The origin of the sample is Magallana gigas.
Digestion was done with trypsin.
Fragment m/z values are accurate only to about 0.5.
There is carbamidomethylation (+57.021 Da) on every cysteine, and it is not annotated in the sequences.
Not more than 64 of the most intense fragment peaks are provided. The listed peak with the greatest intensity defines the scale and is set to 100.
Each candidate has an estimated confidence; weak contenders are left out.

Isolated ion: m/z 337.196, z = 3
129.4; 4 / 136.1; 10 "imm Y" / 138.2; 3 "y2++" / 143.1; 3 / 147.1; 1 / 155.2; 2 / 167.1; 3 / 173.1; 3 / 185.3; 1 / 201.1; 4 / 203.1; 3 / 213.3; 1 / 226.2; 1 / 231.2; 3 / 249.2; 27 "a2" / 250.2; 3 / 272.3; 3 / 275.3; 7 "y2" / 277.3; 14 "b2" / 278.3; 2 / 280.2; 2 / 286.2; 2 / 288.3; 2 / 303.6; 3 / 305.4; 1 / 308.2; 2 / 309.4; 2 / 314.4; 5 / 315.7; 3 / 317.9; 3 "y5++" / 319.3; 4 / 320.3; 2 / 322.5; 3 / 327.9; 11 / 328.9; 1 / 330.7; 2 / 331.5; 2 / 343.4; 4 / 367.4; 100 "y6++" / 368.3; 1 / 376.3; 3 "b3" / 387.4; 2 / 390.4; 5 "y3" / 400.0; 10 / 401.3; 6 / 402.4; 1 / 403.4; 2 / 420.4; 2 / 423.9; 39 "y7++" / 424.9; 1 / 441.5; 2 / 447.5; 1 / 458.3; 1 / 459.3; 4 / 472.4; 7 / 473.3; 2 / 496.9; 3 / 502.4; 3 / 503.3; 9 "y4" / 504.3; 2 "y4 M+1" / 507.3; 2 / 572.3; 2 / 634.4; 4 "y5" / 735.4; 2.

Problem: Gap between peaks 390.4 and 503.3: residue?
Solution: The difference is 112.9, which corresponds to leucine or isoleucine (L/I), residue mass 113.1.

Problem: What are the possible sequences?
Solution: YLVMIDKK
Chance of being right: 0.99
Not ruled out: none in contention

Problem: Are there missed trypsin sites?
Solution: The number of missed sites is 1: after K7.

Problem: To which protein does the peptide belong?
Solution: Uncharacterized protein (A0A8W8IC03), residues 187 to 194 (not unique: other genes encoding it, 1).